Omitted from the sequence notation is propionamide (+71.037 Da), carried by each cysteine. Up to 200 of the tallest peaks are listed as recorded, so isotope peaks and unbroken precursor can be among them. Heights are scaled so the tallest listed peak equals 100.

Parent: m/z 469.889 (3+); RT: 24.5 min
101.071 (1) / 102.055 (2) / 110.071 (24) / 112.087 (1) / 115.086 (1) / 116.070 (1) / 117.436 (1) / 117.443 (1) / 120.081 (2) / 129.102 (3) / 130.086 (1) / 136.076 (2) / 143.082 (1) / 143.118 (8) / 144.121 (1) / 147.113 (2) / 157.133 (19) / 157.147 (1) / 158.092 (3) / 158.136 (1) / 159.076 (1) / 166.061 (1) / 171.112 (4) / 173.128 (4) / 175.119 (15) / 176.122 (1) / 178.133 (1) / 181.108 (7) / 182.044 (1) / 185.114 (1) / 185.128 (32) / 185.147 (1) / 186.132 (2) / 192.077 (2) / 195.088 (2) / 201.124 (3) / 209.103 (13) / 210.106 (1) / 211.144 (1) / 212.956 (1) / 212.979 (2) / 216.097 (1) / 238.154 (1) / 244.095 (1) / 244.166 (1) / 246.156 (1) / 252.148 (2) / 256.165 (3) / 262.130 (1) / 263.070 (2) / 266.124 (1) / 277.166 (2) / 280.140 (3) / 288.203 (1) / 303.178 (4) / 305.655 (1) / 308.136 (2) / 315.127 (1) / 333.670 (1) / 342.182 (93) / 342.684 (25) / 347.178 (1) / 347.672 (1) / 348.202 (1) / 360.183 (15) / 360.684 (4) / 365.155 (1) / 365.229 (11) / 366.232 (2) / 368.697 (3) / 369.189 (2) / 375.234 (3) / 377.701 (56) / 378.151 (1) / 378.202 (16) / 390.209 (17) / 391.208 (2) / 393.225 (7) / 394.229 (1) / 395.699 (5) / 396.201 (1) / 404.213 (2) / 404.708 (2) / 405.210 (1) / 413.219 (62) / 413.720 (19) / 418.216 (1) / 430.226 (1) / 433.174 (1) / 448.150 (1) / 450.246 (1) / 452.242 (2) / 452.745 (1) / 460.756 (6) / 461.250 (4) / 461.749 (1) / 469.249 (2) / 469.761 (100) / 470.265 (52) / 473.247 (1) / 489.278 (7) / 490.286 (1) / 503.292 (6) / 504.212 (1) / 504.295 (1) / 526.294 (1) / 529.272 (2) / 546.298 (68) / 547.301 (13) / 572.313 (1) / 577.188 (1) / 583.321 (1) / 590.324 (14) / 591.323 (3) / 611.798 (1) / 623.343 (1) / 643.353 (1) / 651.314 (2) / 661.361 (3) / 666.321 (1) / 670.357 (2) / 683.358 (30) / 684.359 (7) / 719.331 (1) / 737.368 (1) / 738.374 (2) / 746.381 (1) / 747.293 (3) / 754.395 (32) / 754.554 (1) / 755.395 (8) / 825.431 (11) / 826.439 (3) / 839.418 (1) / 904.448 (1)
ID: AVDM(ox)ANEASLSGAR
Estimated confidence: fairly confident, 90%
Alternative assignments: none
Mods: oxidation on M4; Calculated monoisotopic mass: 1406.6460 Da; Precursor neutral mass: 1406.645 Da
Annotated peaks: [(102.06, "imm E"), (112.09, "imm R-NH3"), (143.12, "a2"), (144.12, "a2 M+1"), (158.09, "y1-NH3"), (171.11, "b2"), (175.12, "y1"), (176.12, "y1 M+1"), (246.16, "y2"), (252.15, "y5²⁺"), (303.18, "y3"), (390.21, "y4"), (391.21, "y4 M+1"), (433.17, "b4"), (503.29, "y5"), (504.21, "b5"), (504.30, "y5 M+1"), (572.31, "y6-H2O"), (590.32, "y6"), (591.32, "y6 M+1"), (643.35, "y7-H2O"), (661.36, "y7"), (747.29, "b7"), (904.45, "y9")]

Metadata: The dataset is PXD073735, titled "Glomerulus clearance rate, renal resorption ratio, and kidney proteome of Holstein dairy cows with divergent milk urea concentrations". Sampled organism(s): Bos taurus. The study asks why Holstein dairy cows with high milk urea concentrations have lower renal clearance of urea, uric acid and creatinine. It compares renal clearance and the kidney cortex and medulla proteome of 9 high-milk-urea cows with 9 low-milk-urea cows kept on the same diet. Conditions of this sample: strain: German Holstein; material: kidney cortex and medulla; medium: total mixed ration, 15% crude protein. Proteolysis was carried out with trypsin. Run on Q Exactive HF.